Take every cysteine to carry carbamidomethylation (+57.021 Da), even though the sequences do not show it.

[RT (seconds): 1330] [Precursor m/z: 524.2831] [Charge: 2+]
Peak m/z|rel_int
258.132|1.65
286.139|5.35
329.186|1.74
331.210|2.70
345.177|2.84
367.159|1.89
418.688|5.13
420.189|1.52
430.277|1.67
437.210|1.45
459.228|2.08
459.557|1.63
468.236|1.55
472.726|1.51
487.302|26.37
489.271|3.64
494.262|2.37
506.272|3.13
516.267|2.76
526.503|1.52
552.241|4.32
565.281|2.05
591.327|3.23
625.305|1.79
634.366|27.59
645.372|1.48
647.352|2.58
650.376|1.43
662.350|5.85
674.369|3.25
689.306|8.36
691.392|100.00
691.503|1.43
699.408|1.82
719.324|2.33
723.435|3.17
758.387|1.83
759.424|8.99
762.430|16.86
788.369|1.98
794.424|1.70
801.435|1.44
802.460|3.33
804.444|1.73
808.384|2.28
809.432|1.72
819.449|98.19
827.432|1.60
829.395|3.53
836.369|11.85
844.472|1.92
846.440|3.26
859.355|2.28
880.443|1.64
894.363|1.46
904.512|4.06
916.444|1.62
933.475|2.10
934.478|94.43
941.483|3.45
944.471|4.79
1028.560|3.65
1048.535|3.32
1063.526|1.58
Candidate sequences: {"LDGAGFGVGVR": "very high, 99%"}
Formula: C46H74N14O14; Theoretical neutral mass: 1046.5509 Da; Matched intensity: 71%; Cleavages seen: 8 of 10; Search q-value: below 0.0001; Neutral mass: 1046.552 Da; Order not fixed by the main ion series: G9-R11
Assigned peaks:
ion	m/z
y3	331.210
y4	430.277
y5	487.302
y6	634.366
y7	691.392
y8	762.430
y9	819.449
y10	934.478
b3	286.139
y7-NH3	674.369
y10-NH3^2	459.228

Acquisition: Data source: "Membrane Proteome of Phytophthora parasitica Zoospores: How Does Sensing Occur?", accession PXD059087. Taxonomy: Phytophthora nicotianae. The sample: material: zoospore flagella membrane fraction; time: zoospore stage; medium: V8 liquid medium, then 2% water agar for 7 days, zoospores released in water; extract: membrane-enriched (Mem-PER), SDS-PAGE gel band in-gel tryptic digest. Peptides were generated by digestion with trypsin. Which instrument? timsTOF Pro.